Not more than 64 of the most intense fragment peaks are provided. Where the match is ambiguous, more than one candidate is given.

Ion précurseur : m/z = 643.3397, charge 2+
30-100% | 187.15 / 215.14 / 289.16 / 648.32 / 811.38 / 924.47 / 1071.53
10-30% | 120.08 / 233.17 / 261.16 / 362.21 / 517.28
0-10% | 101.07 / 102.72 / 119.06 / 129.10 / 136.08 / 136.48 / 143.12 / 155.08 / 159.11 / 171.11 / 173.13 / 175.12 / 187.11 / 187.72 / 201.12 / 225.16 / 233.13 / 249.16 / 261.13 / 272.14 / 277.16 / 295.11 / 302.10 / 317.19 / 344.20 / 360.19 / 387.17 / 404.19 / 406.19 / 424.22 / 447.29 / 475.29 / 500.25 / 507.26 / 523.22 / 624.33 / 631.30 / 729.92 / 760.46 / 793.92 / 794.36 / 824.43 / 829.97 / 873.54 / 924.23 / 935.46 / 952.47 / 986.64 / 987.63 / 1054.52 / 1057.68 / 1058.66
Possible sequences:
1. TLFLYMLDNR (prob. 99%)
Modifications: none; Calculated mass: 1284.6536 Da; Intensity explained: 84%; From protein: Hydrogenase (C3Y92_00585, A0A4P6HHI9); Position in protein: 130-139; Observed mass: 1284.665 Da; Stretches of unproven order: T1-L2
Ion assignments: immonium F 120.08, immonium Y 136.08, y1 175.12, a2 187.15, b2 215.14, internal LF-CO 233.17, internal LY-CO 249.16, internal LF 261.16, y2-NH3 272.14, internal LY 277.16, y2 289.16, internal YM 295.11, b3-H2O 344.20, b3 362.21, y3-NH3 387.17, y3 404.19, y6^2+ 406.19, internal FLY 424.22, b4 475.29, y4-NH3 500.25, y4 517.28, internal YMLD 523.22, y5-NH3 631.30, y5 648.32, y6 811.38, y7 924.47, y8 1071.53

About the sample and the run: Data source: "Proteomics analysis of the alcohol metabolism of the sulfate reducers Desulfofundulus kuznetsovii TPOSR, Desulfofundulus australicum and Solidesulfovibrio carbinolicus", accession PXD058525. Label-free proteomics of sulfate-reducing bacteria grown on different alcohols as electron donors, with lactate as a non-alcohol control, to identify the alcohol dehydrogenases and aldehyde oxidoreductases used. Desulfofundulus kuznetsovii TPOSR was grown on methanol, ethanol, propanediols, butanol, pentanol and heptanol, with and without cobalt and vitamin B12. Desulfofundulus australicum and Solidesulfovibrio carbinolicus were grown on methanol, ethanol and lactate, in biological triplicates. Experimental condition: material: cells; genotype: wild type; treatment: electron donor: ethanol; dose: 20 mM; medium: sulfate basal medium with cobalt and vitamin B12; time: mid-exponential phase. The peptides come from proteins digested with trypsin. Measured on Orbitrap Exploris 480 (HCD).